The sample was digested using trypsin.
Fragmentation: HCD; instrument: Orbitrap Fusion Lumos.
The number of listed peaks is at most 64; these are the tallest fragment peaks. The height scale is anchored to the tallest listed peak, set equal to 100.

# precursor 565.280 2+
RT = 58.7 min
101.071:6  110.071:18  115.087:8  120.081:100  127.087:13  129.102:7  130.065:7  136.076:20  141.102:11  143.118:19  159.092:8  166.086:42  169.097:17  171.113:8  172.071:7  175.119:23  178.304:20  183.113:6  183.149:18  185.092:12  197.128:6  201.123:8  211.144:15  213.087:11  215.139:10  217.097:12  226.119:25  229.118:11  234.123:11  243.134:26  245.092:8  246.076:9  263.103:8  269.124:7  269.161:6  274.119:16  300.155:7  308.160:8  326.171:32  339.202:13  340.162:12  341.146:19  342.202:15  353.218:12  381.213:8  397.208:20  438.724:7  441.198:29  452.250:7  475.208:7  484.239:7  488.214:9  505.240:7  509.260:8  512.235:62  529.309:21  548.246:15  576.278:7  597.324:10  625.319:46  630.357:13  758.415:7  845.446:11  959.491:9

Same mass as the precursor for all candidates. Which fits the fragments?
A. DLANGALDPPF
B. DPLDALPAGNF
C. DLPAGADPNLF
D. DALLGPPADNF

DPLDALPAGNF, choice B.

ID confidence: secure, 99%
Fragment matches: 120.081 (immonium F), 166.086 (y1), 185.092 (a2), 213.087 (b2), 226.119 (internal PAG), 263.103 (y2-NH3), 300.155 (internal LDA), 308.160 (b3-H2O), 326.171 (b3), 339.202 (internal LPAG), 340.162 (internal PAGN), 353.218 (internal ALPA), 397.208 (internal PLDA), 441.198 (b4), 484.239 (a5), 488.214 (y5-NH3), 505.240 (y5), 512.235 (b5), 597.324 (a6), 625.319 (b6)